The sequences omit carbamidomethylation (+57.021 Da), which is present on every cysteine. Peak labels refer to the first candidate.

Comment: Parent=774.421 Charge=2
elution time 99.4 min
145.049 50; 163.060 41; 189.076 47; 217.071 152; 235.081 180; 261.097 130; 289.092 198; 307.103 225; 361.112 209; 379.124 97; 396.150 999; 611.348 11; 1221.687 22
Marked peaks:
y12 1221.687
y12 2+ 611.348
Putative peptide: [Acetyl]-AAAAPPPAAALEQLSK [0.60]
Neutral mass: 1546.827 Da

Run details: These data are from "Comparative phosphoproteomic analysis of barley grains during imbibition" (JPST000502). The sample: organism: Hordeum vulgare; strain: Golden Promise; material: embryo; extract: phosphopeptide enrichment (HAMMOC, titania). Proteins were proteolysed with trypsin. The instrument was TripleTOF 5600.